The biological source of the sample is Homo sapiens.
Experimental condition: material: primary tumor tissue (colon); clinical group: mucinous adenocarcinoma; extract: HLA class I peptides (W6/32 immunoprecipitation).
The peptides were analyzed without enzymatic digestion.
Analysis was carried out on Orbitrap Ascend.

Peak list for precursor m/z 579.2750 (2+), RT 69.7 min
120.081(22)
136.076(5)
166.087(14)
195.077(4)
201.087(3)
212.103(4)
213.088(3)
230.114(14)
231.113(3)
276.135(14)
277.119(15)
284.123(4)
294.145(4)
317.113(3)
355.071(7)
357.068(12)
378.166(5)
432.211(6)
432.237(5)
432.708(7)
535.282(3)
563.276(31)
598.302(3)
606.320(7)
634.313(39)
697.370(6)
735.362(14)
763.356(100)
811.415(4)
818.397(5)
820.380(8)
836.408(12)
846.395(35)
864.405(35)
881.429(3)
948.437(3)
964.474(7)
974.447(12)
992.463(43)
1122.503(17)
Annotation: immonium F = 120.081, y1 = 166.087, internal AE = 201.087, internal TQ-H2O = 212.103, internal TQ = 230.114, y2-H2O = 276.135, y2-NH3 = 277.119, y2 = 294.145, y3-NH3 = 378.166, b3 = 432.237, b7^2+ = 432.708, a4 = 535.282, b4 = 563.276, a5 = 606.320, b5 = 634.313, a6 = 735.362, b6 = 763.356, a7 = 836.408, b7-H2O = 846.395, b7 = 864.405, a8 = 964.474, b8-H2O = 974.447, b8 = 992.463
Putative IDs: {"RQFMAETQF": "99%"}
Molecular formula: C51H76N14O15S
Theoretical neutral mass: 1156.5335 Da
Cleavages seen: 6 of 8
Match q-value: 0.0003